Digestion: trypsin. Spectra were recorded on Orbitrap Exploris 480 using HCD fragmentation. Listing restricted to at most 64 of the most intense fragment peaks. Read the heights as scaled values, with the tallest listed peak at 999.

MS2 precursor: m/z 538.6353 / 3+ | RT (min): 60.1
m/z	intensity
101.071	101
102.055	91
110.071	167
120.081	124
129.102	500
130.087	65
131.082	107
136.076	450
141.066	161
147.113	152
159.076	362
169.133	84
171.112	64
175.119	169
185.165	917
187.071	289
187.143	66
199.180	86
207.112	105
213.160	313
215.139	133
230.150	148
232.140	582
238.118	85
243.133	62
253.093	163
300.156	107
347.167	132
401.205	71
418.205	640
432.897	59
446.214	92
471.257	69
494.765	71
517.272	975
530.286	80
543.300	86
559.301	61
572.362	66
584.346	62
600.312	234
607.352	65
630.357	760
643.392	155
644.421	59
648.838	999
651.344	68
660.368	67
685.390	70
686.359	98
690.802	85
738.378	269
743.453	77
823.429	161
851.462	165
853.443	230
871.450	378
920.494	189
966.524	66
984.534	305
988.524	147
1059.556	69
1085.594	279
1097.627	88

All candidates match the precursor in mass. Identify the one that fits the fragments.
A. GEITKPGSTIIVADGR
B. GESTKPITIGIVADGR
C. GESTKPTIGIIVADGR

Answer: A

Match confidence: firm, 99%
Explained peaks: 102.055 [E immonium]; 159.076 [a(2)]; 171.112 [internal VA]; 175.119 [y(1)]; 185.165 [internal IV-CO]; 187.071 [b(2)]; 187.143 [internal IT-CO]; 213.160 [internal IV]; 215.139 [internal IT]; 230.150 [internal TK]; 232.140 [y(2)]; 243.133 [internal EI]; 300.156 [b(3)]; 347.167 [y(3)]; 401.205 [b(4)]; 418.205 [y(4)]; 517.272 [y(5)]; 543.300 [y(11)^2+]; 607.352 [y(12)^2+]; 630.357 [y(6)]; 853.443 [b(9)-H2O]; 871.450 [b(9)]; 966.524 [b(10)-H2O]; 984.534 [b(10)]; 1085.594 [y(11)]; 1097.627 [b(11)]